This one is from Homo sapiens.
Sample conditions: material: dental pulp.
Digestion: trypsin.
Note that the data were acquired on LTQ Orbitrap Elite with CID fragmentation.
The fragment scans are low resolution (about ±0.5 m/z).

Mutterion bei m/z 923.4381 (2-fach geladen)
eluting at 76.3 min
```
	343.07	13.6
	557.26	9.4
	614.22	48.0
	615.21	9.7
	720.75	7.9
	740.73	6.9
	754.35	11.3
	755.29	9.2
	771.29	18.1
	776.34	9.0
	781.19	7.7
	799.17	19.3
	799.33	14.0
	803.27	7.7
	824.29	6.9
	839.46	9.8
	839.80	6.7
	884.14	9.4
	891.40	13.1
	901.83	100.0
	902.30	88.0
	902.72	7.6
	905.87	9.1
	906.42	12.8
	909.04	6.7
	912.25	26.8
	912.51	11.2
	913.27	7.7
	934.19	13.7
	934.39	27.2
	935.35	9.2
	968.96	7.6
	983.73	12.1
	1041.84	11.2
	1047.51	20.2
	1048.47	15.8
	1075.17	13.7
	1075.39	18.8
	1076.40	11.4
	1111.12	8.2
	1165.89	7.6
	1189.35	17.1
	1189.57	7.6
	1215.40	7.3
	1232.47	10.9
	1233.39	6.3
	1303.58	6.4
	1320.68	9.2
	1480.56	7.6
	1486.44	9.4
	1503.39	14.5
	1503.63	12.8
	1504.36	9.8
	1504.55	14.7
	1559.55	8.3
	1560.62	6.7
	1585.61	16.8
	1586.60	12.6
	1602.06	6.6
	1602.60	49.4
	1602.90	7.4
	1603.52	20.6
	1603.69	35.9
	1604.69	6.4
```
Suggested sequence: YMAC(+57.02)C(+57.02)LLYR(+0.98)GDVVPK (prob. 90%)
Theoretical neutral mass: 1844.8623 Da
Bonds covered: 10 of 14
Observed mass: 1844.862 Da
Residues the ladder does not order: Y1-M2, C5-L6, D11-V12, P14-K15
Fragment annotation:
m/z 343.07: y3
m/z 557.26: y5
m/z 614.22: y6
m/z 615.21: y6 isotope
m/z 740.73: y12++
m/z 754.35: y7-NH3
m/z 771.29: y7
m/z 776.34: y13++
m/z 781.19: b6-H2O
m/z 799.17: b6
m/z 912.25: b7
m/z 934.39: y8
m/z 935.35: y8 isotope
m/z 1047.51: y9
m/z 1048.47: y9 isotope
m/z 1075.39: b8
m/z 1076.40: b8 isotope
m/z 1215.40: b9-NH3
m/z 1232.47: b9
m/z 1233.39: b9 isotope
m/z 1303.58: y11-NH3
m/z 1320.68: y11
m/z 1480.56: y12
m/z 1486.44: b12-NH3
m/z 1503.39: b12
m/z 1585.61: b13-NH3
m/z 1586.60: b13-NH3 isotope
m/z 1602.60: b13